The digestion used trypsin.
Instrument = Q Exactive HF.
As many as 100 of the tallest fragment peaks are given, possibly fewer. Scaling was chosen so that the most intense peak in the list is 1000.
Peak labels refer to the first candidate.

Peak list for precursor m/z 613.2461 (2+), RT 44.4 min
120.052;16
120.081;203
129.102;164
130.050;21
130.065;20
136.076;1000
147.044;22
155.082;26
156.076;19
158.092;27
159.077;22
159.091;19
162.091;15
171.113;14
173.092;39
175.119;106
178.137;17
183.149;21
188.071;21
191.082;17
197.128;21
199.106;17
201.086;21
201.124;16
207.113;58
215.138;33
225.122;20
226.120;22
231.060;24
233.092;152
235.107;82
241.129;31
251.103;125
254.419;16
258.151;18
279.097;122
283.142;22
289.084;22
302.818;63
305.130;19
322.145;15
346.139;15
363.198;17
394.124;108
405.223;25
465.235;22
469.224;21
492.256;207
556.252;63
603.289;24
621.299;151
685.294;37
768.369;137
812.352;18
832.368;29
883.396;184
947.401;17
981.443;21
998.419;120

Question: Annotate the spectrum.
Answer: 175.119: y1, 469.224: y3, 556.252: y4, 685.294: y5, 832.368: y6, 947.401: y7, 279.097: b2, 394.124: b3, 158.092: y1-NH3, 305.130: y2-NH3, 405.223: y3-CH4SO, 492.256: y4-CH4SO, 621.299: y5-CH4SO, 768.369: y6-CH4SO, 883.396: y7-CH4SO, 998.419: y8-CH4SO, 251.103: a2, 207.113: internal SF-CO, 231.060: internal DD, 235.107: internal SF, 120.081: Imm-F, 136.076: Imm-Y

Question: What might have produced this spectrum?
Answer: YDDFESFM(+15.99)R 99%